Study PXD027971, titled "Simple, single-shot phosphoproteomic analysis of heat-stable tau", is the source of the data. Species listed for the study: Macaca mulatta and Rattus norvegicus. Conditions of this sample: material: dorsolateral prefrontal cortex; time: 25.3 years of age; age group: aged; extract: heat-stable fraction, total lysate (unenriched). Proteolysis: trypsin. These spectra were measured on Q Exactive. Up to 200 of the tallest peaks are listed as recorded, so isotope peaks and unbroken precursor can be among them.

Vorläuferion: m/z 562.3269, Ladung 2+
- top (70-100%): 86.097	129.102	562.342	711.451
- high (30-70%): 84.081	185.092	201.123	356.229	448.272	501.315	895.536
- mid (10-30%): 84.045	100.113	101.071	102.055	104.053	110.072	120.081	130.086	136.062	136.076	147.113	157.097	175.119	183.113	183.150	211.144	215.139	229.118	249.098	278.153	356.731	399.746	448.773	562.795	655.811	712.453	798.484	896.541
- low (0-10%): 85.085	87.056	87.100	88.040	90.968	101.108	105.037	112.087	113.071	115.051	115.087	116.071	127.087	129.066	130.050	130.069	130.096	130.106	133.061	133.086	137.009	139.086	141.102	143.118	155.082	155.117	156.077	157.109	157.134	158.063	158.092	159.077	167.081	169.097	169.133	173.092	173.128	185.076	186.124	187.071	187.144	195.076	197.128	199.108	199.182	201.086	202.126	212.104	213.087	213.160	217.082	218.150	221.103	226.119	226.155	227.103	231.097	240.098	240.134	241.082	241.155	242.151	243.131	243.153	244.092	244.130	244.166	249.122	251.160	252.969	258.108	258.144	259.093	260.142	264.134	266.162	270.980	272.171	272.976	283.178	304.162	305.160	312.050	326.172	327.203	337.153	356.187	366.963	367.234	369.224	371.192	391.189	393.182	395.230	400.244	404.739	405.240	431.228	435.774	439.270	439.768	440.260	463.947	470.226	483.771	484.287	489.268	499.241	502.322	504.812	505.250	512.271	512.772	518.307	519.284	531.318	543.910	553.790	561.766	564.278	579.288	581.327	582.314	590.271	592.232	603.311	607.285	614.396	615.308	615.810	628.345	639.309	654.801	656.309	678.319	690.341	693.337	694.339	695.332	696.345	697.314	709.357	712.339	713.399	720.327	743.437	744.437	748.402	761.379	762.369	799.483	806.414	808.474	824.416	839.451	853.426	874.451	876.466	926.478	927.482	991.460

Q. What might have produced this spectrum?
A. DLPSPLPTKR
Confidence: 0.99
Runners-up: -

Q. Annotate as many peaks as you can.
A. 175.119 is y1, 501.315 is y4, 614.396 is y5, 711.451 is y6, 356.229 is y6²⁺, 798.484 is y7, 399.746 is y7²⁺, 895.536 is y8, 448.272 is y8²⁺, 504.812 is y9²⁺, 229.118 is b2, 326.172 is b3, 157.109 is y1-H2O, 158.092 is y1-NH3, 484.287 is y4-NH3, 439.270 is y8-H2O²⁺, 88.040 is a1, 201.123 is a2, 157.097 is int PS-CO, 167.081 is int PS-H2O, 183.150 is int LP-CO, 185.092 is int PS, 199.108 is int PT, 211.144 is int LP, 327.203 is int PTK, 395.230 is int LPSP, 84.081 is imm. K-NH3, 86.097 is imm. L/I, 101.108 is imm. K, 112.087 is imm. R-NH3, 85.085 is imm. K-NH3+i, 87.100 is imm. L/I+i, 202.126 is a2+i, 356.731 is y6²⁺+i, 400.244 is y7²⁺+i, 439.768 is y8-H2O²⁺+i, 448.773 is y8²⁺+i, 502.322 is y4+i, 712.453 is y6+i, 799.483 is y7+i, 896.541 is y8+i

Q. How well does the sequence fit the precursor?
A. Using the theoretical m/z of 562.3271, one obtains an error of -0.4 ppm.

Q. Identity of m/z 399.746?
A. mz=399.746; ion=y7²⁺; description=the last 7 residues (SPLPTKR), charge 2+

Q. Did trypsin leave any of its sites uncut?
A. 1, C-terminal to K9.

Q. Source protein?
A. Cold shock domain-containing protein C2 (Csdc2, Q63430, Rattus norvegicus), residues 45 to 54 (other genes whose proteins hold it: 1).